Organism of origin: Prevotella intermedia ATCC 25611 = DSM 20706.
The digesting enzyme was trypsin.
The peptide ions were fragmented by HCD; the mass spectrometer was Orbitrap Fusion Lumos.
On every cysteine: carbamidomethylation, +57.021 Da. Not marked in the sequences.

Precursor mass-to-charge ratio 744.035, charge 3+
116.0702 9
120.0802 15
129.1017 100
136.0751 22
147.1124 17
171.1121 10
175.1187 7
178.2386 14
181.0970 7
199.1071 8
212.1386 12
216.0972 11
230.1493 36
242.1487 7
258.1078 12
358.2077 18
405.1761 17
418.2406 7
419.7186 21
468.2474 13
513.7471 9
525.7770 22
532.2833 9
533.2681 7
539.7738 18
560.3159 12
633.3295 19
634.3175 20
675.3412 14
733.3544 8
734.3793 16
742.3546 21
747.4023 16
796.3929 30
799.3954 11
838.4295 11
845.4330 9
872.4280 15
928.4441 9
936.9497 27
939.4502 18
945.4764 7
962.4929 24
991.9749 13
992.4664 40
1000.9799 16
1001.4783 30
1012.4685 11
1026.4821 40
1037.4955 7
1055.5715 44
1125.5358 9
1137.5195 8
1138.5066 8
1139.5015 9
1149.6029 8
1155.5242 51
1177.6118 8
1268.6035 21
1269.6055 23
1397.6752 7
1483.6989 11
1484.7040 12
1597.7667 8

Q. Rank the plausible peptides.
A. TKQEFLSQIESE[Methyl]YTNRDK
Certainty: highly likely

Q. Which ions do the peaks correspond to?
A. 120.0802 [immonium F] | 129.1017 [y1-H2O] | 136.0751 [immonium Y] | 147.1124 [y1] | 212.1386 [b2-H2O] | 216.0972 [int. SQ] | 230.1493 [b2] | 242.1487 [int. QI] | 258.1078 [int. QE] | 358.2077 [b3] | 405.1761 [int. QEF] | 418.2406 [y3] | 513.7471 [y8++] | 532.2833 [y4] | 533.2681 [int. KQEF] | 633.3295 [y5] | 634.3175 [b5] | 733.3544 [y12-H2O++] | 742.3546 [y12++] | 747.4023 [b6] | 796.3929 [y6] | 799.3954 [b13++] | 872.4280 [y14++] | 928.4441 [y15-NH3++] | 936.9497 [y15++] | 939.4502 [y7] | 962.4929 [b8] | 991.9749 [y16-H2O++] | 992.4664 [y16-NH3++] | 1000.9799 [y16++] | 1001.4783 [y16++ 13C] | 1026.4821 [y8] | 1137.5195 [y9-H2O] | 1138.5066 [y9-NH3] | 1139.5015 [y9-NH3 13C] | 1155.5242 [y9] | 1268.6035 [y10] | 1269.6055 [y10 13C] | 1483.6989 [y12] | 1484.7040 [y12 13C] | 1597.7667 [b13]

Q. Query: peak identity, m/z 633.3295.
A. Assignment for m/z 633.3295: y5, i.e. the last 5 residues (TNRDK), charge 1+.

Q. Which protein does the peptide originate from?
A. Probable zinc protease pqqL (PI172_0425, A0AAD1BGP7), residues 387 to 404; number of other genes with the same peptide: 13.

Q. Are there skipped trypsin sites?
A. The sequence shows 2: after K2 and R16.

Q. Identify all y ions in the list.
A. y1, y3, y4, y5, y6, y7, y8, y9, y10, y12, y14, y15 and y16.